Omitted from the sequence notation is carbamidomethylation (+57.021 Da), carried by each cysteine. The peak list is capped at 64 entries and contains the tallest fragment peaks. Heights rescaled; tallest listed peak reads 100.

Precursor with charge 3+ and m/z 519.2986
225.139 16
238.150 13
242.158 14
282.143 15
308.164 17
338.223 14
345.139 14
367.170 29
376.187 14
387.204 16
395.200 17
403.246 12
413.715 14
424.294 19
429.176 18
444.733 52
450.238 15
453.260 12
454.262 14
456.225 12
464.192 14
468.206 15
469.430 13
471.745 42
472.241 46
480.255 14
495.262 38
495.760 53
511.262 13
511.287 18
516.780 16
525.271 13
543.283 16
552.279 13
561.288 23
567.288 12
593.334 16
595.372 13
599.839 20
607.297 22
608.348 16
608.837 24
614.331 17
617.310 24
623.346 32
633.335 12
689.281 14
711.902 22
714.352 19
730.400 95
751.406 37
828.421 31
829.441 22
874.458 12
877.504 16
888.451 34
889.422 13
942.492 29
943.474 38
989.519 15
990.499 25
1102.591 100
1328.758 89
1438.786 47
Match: VQLLLTHQTDLFK (0.99)
Calculated mass: 1554.8770 Da | Matched intensity: 34% | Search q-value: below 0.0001 | Observed mass: 1554.874 Da
Peak annotations: 1102.591 (y9) | 1328.758 (y11) | 444.733 (y7^2) | 1438.786 (y12-H2O) | 495.262 (y8^2) | 751.406 (y6) | 888.451 (y7) | 623.346 (y5) | 599.839 (y10-NH3^2) | 608.348 (y10^2) | 543.283 (y9-NH3^2) | 989.519 (y8) | 376.187 (int. DLF) | 345.139 (int. QTD) | 403.246 (b7^2)

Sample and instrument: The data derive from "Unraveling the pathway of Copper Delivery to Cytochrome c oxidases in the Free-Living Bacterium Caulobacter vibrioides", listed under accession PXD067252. This sample is of Caulobacter vibrioides NA1000 origin. Conditions of this sample: strain: NA1000; material: whole cells. The protease used was trypsin. Instrument used: timsTOF Pro.